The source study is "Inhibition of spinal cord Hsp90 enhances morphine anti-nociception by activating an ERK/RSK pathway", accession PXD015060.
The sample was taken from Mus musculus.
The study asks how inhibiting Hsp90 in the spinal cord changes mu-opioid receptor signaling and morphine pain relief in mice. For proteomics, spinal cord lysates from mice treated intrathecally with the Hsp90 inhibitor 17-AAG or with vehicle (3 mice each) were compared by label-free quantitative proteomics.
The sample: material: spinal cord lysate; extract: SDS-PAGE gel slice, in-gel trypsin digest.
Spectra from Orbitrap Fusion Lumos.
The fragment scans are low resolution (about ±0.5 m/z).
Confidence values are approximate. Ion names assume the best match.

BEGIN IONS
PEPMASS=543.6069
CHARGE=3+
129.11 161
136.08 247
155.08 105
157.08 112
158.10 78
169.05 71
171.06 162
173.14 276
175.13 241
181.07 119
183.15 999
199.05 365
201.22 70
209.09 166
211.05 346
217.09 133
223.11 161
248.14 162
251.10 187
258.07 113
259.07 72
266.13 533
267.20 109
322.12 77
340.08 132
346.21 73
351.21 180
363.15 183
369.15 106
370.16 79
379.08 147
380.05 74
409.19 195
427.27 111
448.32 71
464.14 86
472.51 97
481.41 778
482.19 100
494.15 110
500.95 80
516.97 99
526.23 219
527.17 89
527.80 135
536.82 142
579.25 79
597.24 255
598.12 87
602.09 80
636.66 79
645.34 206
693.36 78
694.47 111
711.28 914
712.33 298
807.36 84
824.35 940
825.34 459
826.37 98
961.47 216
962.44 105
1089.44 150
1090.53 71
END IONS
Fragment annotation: 175.13 (y1), 363.15 (y3), 526.23 (y4), 711.28 (y6), 824.35 (y7), 961.47 (y8), 481.41 (y8(2+)), 1089.44 (y10), 602.09 (y11(2+)), 645.34 (y12(2+)), 211.05 (b2), 340.08 (b3), 427.27 (b4), 157.08 (y1-18), 258.07 (y2-18), 346.21 (y3-17), 693.36 (y6-18), 807.36 (y7-17), 322.12 (b3-18), 409.19 (b4-18), 183.15 (a2), 516.97 (y9(2+) or b10(2+)), 597.24 (y5 or b6), 136.08 (imm(Y)), 527.17 (y4 13C), 712.33 (y6 13C), 825.34 (y7 13C), 962.44 (y8 13C), 1090.53 (y10 13C)
ID: [Dehydrated]-EVESIGAHLNAYSTR (confidence 99%)
PTMs: dehydration on the N-terminus
Elemental formula: C70H109N21O24
Calculated mass: 1627.7954 Da
Mass error: +2.1 ppm
Organism: Mus musculus
Order taken from the database: E1-V2, G6-A7, N10-A11, S13-T14